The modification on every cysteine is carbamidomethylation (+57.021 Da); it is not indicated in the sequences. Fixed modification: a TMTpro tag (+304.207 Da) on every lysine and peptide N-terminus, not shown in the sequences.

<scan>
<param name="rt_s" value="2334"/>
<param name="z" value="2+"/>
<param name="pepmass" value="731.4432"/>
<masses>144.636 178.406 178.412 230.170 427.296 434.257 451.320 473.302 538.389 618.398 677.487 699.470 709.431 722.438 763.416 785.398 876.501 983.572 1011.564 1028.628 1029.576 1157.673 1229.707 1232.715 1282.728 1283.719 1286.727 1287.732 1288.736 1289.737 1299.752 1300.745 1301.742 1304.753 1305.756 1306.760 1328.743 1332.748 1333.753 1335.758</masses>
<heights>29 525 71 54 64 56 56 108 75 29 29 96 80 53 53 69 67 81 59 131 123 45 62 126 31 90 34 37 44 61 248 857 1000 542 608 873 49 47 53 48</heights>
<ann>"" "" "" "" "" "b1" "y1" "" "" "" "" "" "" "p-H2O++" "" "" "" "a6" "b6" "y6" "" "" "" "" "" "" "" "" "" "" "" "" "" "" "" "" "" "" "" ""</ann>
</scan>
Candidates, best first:
1. EVYTTLK - 40%
2. another sequence or form - 60%
Precursor neutral mass: 1460.872 Da

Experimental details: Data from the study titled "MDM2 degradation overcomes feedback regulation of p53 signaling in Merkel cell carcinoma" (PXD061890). Sample source (organism): Homo sapiens. Proteins were subjected to digestion with trypsin. Acquired on Orbitrap Fusion Lumos with HCD.